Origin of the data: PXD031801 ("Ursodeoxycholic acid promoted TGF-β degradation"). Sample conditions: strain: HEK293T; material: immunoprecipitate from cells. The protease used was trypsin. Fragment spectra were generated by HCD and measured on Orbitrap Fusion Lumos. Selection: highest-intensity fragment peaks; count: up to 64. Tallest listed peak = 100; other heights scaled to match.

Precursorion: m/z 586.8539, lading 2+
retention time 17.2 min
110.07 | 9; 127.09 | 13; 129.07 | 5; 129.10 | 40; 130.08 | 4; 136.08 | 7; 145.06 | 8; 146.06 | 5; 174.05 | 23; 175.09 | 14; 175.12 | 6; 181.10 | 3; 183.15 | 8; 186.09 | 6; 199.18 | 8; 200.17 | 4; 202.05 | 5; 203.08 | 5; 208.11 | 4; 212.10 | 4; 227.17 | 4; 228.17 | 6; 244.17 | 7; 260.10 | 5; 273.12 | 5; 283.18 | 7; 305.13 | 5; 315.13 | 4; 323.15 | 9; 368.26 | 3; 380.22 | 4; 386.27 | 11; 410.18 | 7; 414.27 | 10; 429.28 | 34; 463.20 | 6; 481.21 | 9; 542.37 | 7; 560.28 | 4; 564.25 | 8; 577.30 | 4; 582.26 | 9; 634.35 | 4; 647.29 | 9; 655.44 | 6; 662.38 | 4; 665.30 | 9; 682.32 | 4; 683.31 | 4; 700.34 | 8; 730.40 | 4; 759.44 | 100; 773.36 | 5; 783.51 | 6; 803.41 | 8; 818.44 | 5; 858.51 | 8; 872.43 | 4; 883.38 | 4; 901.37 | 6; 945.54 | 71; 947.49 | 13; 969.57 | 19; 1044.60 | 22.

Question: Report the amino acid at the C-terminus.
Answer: Arginine (R).

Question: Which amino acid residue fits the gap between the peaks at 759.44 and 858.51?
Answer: A gap of 99.07 fits valine (V), residue mass 99.07.

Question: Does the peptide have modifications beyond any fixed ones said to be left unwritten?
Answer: No, none to report.

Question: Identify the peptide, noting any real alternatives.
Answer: KVSVPSTVISR
Match confidence: confident

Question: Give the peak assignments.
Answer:
175.12,y1
200.17,a2
228.17,b2
380.22,y7^2
386.27,a4
414.27,b4
662.38,y6
759.44,y7
858.51,y8
945.54,y9
1044.60,y10
Likely co-fragmented peptide: AMGEQLLPGKK (2+), giving b2 203.08, b3 260.10, y4 429.28, y5 542.37, y7 783.51, y9 969.57